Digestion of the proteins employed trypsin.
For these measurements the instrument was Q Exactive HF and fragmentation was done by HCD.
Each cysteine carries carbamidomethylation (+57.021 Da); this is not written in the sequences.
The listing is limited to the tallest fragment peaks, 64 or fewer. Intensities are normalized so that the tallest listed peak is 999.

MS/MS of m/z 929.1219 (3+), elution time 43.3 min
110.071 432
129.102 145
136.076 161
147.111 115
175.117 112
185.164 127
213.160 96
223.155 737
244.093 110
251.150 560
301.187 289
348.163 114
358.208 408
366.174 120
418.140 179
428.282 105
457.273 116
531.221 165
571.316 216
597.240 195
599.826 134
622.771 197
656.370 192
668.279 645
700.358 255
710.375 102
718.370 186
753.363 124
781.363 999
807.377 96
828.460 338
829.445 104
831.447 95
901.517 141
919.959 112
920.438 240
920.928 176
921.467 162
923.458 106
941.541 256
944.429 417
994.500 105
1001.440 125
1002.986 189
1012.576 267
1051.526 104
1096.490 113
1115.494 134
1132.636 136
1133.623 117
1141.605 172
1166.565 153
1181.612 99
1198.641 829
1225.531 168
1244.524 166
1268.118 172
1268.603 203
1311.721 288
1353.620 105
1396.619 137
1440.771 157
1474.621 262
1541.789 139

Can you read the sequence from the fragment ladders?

The precursor, m/z 929.1219 with charge state 3+, has neutral mass 2784.344 Da.

y ions in order from the C-terminus, measured from water plus a proton (19.018):
y1 147.111: +128.093 = K
y3 301.187: +154.076 = maybe G + P; order not shown
y4 358.208: +57.021 = G
y5 457.273: +99.065 = V
y6 571.316: +114.043 = N
y7 700.358: +129.042 = E
y8 828.460: +128.102 = K
y9 941.541: +113.081 = L/I
y10 1012.576: +71.035 = A
y11 1141.605: +129.029 = E
y12 1198.641: +57.036 = G
y13 1311.721: +113.080 = L/I
y14 1440.771: +129.050 = E
Last y ion to MH+: 1344.58 = residues not identified by this step

Reading from the N-terminal end, the b series starts at a proton (1.007):
b2 251.150: +250.143 = maybe H + L/I; order not shown
b3 366.174: +115.024 = D
b5 597.240: +231.066 = maybe A + C(+57.02); order not shown
b6 668.279: +71.039 = A
b7 781.363: +113.084 = L/I
b8 944.429: +163.066 = Y
b9 1001.440: +57.011 = G
b10 1115.494: +114.054 = N
b11 1244.524: +129.030 = E
b13 1474.621: +230.097 = maybe E + T, or M + V; order not shown

Across the two ladders, b 1244.524 to the complement of y 1440.771: 101.06 = T

These steps get as far as <gap 250.143>D<gap 231.066>ALYGNETELGEALKENVG<gap 154.076>K, leaving the gaps open. L = Leu or Ile.

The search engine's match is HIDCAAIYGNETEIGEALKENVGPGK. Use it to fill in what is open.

HI accounts for the 250.143 gap (calc. 250.143).
C[Carbamidomethyl]A accounts for the 231.066 gap (calc. 231.068).
PG accounts for the 154.076 gap (calc. 154.074).
Peptide mass: 2784.339 Da (calculated).

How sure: 99%
Fragment annotation: {"147.111": "y(1)", "301.187": "y(3)", "358.208": "y(4)", "457.273": "y(5)", "571.316": "y(6)", "700.358": "y(7)", "828.460": "y(8)", "941.541": "y(9)", "1012.576": "y(10)", "1141.605": "y(11)", "1198.641": "y(12)", "599.826": "y(12)^2", "1311.721": "y(13)", "656.370": "y(13)^2", "1440.771": "y(14)", "1541.789": "y(15)", "921.467": "y(18)^2", "1002.986": "y(19)^2", "1268.118": "y(24)^2", "251.150": "b(2)", "366.174": "b(3)", "597.240": "b(5)", "668.279": "b(6)", "781.363": "b(7)", "944.429": "b(8)", "1001.440": "b(9)", "1115.494": "b(10)", "1244.524": "b(11)", "622.771": "b(11)^2", "1474.621": "b(13)", "129.102": "y(1)-H2O", "1181.612": "y(12)-NH3", "994.500": "y(19)-NH3^2", "348.163": "b(3)-H2O", "223.155": "a(2)", "923.458": "precursor-NH3^3", "244.093": "int. NE", "418.140": "int. DCAA", "110.071": "H immonium", "136.076": "Y immonium"}